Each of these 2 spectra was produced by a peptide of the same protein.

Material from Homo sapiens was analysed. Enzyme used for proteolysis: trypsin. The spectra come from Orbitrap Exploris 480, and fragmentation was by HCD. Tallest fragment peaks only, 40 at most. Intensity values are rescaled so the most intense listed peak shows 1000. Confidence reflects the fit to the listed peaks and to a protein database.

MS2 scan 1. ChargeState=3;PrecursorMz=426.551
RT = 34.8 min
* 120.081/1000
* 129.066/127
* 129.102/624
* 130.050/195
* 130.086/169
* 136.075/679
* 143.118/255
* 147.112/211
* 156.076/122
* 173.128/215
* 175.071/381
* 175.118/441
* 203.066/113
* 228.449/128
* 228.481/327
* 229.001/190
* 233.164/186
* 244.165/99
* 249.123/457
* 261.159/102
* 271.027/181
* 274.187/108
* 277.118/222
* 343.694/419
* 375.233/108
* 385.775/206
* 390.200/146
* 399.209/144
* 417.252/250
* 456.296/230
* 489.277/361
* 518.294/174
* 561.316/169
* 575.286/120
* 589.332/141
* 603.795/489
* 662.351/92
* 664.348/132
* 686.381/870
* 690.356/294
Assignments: 120.081 = imm. F | 129.102 = y1-H2O | 130.086 = y1-NH3 | 147.112 = y1 | 175.071 = a2 | 203.066 = b2 | 343.694 = y7++ | 390.200 = y4 | 399.209 = y8-H2O++ | 518.294 = y5 | 589.332 = y6 | 686.381 = y7
Sequence: DSIFEPAKGGEK (99%)
Likely co-fragmented peptide: ARVYAEVNSLR, charge 3, m/z 426.57; its peaks: 175.118 = y1 | 375.233 = y3 | 489.277 = y4 | 561.316 = b5 | 690.356 = b6

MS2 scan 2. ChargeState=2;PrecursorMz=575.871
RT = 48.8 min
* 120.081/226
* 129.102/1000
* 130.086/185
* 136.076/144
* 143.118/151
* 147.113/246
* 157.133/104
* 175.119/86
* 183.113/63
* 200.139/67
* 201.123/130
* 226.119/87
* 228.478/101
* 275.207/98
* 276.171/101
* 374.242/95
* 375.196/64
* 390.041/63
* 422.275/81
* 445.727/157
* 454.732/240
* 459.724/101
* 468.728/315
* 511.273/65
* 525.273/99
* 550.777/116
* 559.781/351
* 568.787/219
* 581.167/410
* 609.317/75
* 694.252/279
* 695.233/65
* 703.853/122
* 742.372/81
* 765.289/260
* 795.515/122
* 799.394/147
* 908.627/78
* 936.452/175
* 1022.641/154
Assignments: 120.081 = imm. F | 129.102 = y1-H2O | 130.086 = y1-NH3 | 147.113 = y1 | 226.119 = b2-NH3 | 275.207 = y2 | 422.275 = y3 | 795.515 = y6 | 1022.641 = y8
Sequence: KNIFLLFKK (99%)

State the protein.
Double-stranded RNA-specific adenosine deaminase (ADAR, P55265).

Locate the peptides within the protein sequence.
DSIFEPAKGGEK (937-948), KNIFLLFKK (1159-1167).

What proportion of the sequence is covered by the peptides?
A total of 21 of 1226 residues (2%).